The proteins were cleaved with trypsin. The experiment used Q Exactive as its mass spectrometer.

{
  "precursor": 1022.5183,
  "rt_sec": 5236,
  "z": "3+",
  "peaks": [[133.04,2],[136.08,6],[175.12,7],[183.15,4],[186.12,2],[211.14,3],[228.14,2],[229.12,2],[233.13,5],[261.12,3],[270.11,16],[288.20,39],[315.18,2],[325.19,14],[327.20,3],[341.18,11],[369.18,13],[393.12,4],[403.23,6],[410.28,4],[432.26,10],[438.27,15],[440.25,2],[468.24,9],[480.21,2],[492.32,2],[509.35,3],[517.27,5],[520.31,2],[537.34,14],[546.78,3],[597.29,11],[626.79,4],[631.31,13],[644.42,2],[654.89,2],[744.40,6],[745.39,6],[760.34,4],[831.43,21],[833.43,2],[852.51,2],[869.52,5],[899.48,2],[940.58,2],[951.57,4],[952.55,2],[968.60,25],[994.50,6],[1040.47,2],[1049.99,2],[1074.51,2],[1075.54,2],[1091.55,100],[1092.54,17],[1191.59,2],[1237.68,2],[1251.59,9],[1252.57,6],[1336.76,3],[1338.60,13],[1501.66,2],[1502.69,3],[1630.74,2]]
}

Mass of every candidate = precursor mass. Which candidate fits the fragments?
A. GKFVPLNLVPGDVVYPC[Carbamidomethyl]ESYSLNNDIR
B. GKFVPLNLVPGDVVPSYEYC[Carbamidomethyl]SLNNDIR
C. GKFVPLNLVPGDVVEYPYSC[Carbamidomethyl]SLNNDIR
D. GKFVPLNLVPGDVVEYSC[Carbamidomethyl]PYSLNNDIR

D, i.e. GKFVPLNLVPGDVVEYSC[Carbamidomethyl]PYSLNNDIR.

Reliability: very strong
Ions assigned:
y1	175.12
y2	288.20
y3	403.23
y4	517.27
y5	631.31
y6	744.40
y7	831.43
y8	994.50
y9	1091.55
y10	1251.59
y11	1338.60
y12	1501.66
y13	1630.74
b2	186.12
b4	432.26
b8	869.52
b9	968.60
b12	1237.68
b13	1336.76
y9-17	1074.51
y18-18^2	1040.47
b3-18	315.18
b8-17	852.51
b9-17	951.57
b17-17^2	899.48
internal PL-28	183.15
internal PL	211.14
internal LN	228.14
internal VE	229.12
internal PY-28	233.13
internal PY	261.12
internal PGD	270.11
internal PLN	325.19
internal NLV	327.20
internal VPGD	369.18
internal PLNL	438.27
internal PGDVV	468.24
internal PLNLV	537.34
internal PGDVVE	597.29
imm. C(cam)	133.04
imm. Y	136.08